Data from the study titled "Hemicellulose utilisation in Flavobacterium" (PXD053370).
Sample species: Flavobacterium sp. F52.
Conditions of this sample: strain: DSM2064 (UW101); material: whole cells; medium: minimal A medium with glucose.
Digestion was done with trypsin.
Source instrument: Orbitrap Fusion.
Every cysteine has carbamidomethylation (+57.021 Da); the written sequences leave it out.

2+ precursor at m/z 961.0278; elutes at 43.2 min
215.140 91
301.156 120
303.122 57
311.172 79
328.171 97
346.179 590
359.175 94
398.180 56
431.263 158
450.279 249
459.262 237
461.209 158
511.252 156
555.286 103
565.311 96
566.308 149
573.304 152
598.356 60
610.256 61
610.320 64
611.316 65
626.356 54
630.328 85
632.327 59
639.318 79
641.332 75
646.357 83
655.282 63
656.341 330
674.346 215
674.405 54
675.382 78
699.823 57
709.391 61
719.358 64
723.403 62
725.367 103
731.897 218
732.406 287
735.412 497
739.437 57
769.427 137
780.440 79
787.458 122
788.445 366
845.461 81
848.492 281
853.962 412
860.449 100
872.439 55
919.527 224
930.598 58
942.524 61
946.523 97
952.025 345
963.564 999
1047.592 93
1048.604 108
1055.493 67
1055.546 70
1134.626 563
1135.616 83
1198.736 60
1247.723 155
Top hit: TLMINTLSQALGLDFKR (0.99)
Modified residues: none | Molecular formula: C85H145N23O25S | Precursor mass error: -4.8 ppm | Measured neutral mass: 1920.041 Da
Identified fragments: b2 = 215.140 | b3-H2O = 328.171 | b3 = 346.179 | int. MIN = 359.175 | y3 = 450.279 | b4 = 459.262 | b5-H2O = 555.286 | y4 = 565.311 | b5 = 573.304 | a6 = 646.357 | b6-H2O = 656.341 | b6 = 674.346 | y13-NH3++ = 723.403 | y13++ = 731.897 | y6 = 735.412 | b7-H2O = 769.427 | y14++ = 788.445 | y15-NH3++ = 845.461 | y7 = 848.492 | y15++ = 853.962 | y8 = 919.527 | precursor-H2O++ = 952.025 | y9 = 1047.592 | y9 iso1 = 1048.604 | b10-H2O = 1055.546 | y10 = 1134.626 | y11 = 1247.723